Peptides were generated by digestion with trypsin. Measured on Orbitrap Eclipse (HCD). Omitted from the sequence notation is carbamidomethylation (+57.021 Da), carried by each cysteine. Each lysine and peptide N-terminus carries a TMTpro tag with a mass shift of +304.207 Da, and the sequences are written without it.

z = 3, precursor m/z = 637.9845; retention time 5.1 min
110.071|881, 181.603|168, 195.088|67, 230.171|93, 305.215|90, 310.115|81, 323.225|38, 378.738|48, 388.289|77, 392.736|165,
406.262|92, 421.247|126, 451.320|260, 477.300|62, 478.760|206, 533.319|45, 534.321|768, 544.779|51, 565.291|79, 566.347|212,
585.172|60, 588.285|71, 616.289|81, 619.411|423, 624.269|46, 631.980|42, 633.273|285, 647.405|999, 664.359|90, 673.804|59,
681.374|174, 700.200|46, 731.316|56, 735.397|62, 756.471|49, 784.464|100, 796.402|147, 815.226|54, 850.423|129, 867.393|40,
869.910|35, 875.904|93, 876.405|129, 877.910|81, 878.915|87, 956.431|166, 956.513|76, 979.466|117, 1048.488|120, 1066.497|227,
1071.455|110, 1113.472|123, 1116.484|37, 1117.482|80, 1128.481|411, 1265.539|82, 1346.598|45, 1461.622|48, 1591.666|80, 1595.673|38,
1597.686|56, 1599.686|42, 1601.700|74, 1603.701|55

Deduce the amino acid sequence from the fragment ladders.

The precursor at m/z 637.9845 with charge 3+ has a neutral mass of 1910.932 Da.

y series, C-terminal end first, starting from the mass of water plus a proton (19.018):
y1 451.320: +432.302 = K(+304.21)
y2 566.347: +115.027 = D
y3 681.374: +115.027 = D
y4 796.402: +115.028 = D
y5 956.431: +160.029 = C(+57.02)
y6 1071.455: +115.024 = D
y7 1128.481: +57.026 = G
y8 1265.539: +137.058 = H
Intact peptide (MH+) less the final y ion: 646.40 = a gap, perhaps R + W, after taking off the terminal +304.21

b series, read from the N-terminus, starting from a proton (1.007):
b1 406.262: +405.255 = T with the terminal +304.21
b2 477.300: +71.038 = A
b3 534.321: +57.021 = G
b4 647.405: +113.084 = L/I
b5 784.464: +137.059 = H
b7 956.513: +172.049 = a gap, perhaps D + G
b? 1346.598: +390.085 = an unread stretch
b? 1461.622: +115.024 = D
Subtracting water and the last b ion from MH+: 432.31 = K(+304.21)

This spectrum was matched to TAGIHGDCDDDK, which has a computed mass of 1910.929 Da. Note that the steps do not separate L from I.

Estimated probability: 99%
Peaks accounted for: 110.071 -> imm. H; 195.088 -> internal HG; 305.215 -> whole tag; 310.115 -> internal HGD; 392.736 -> b5++; 406.262 -> b1; 421.247 -> b6++; 451.320 -> y1; 477.300 -> b2; 478.760 -> b7++; 534.321 -> b3; 566.347 -> y2; 616.289 -> b9++; 619.411 -> a4; 624.269 -> y8-H2O++; 631.980 -> parent-H2O+++; 633.273 -> y8++; 647.405 -> b4; 673.804 -> b10++; 681.374 -> y3; 731.316 -> b11++; 756.471 -> a5; 784.464 -> b5; 796.402 -> y4; 956.431 -> y5; 956.513 -> b7; 1071.455 -> y6; 1128.481 -> y7; 1265.539 -> y8; 1346.598 -> b10; 1461.622 -> b11